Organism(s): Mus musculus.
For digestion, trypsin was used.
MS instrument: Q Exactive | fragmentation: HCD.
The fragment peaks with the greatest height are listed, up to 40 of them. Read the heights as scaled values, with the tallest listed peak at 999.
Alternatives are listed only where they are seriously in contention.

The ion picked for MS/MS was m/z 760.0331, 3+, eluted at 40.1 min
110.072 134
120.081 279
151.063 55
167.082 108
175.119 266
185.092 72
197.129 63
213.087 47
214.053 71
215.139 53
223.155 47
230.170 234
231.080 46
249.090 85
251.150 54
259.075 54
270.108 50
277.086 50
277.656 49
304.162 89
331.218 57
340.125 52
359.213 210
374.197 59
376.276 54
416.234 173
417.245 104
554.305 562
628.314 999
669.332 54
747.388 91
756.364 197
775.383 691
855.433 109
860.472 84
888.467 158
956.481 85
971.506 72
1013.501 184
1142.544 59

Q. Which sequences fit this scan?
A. [TMT6plex]-EGPN[Deamidated]FITM[Oxidation]EGTVSDHIER [confident, 98%]

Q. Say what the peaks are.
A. imm(H) 110.072, imm(F) 120.081, y1 175.119, internal-PN[Deamidated]-CO 185.092, internal-IT-H2O 197.129, internal-PN[Deamidated] 213.087, internal-IT 215.139, internal-HI-CO 223.155, intact tag 230.170, internal-TM[Oxidation]-H2O 231.080, internal-TM[Oxidation] 249.090, internal-HI 251.150, internal-M[Oxidation]E-H2O 259.075, internal-GPN[Deamidated] 270.108, internal-M[Oxidation]E 277.086, y4^2+ 277.656, y2 304.162, a1 331.218, internal-SDH 340.125, b1 359.213, b2 416.234, y3 417.245, y4 554.305, b4 628.314, y5 669.332, a5 747.388, y6 756.364, b5 775.383, y7 855.433, a6 860.472, b6 888.467, y8 956.481, b7-H2O 971.506, y9 1013.501, y10 1142.544

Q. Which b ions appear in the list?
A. b1, b2, b4, b5 and b6.

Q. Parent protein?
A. Phosphorylase b kinase regulatory subunit beta (Phkb, Q7TSH2), residues 743 to 760.

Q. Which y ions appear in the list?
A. y1, y2, y3, y4, y5, y6, y7, y8, y9 and y10.

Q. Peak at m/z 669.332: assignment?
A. What appears at m/z 669.332 is y5, namely the last 5 residues (DHIER), charge 1+.